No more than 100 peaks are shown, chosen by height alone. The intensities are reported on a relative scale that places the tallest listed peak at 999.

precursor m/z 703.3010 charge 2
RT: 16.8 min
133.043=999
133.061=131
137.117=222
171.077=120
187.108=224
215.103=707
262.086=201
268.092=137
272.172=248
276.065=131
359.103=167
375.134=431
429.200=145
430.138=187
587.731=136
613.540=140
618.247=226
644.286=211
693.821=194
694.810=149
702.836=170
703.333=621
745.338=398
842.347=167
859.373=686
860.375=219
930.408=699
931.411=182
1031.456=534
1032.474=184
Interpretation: VDC(+57.02)TANTNTC(+57.02)NK(+8.01) (99%)
Modifications: carbamidomethylation on C3, carbamidomethylation on C10 and a heavy SILAC label on K12 | Elemental formula: C46[13C]6H88N16[15N]2O23S2 | Calculated mass: 1404.5853 Da | Intensity explained: 70% | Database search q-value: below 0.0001 | Protein: Protein disulfide-isomerase A3 (PDIA3, P30101) | Residues: 83-94 | Neutral mass: 1404.587 Da | Order taken from the database: V1-D2, N8-T9, C10-K12
Identified fragments: 133.043 = immonium C(cam); 137.117 = y1-H2O; 187.108 = a2; 215.103 = b2; 262.086 = int C(+57.02)T; 276.065 = int DC(+57.02); 375.134 = b3; 429.200 = y3; 587.731 = y10-NH3^2; 644.286 = y5; 745.338 = y6; 842.347 = y7-NH3; 859.373 = y7; 860.375 = y7+i; 930.408 = y8; 931.411 = y8+i; 1031.456 = y9

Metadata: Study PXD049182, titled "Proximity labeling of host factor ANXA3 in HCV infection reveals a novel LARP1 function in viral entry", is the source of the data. Conditions of this sample: organism: Homo sapiens; hepatitis C virus; strain: Huh7.5; material: cell lysate streptavidin pull-down; extract: biotinylated proteins, streptavidin enrichment, in-gel trypsin digest. Proteins were digested with trypsin. Fragmentation by HCD; spectra measured on Q Exactive.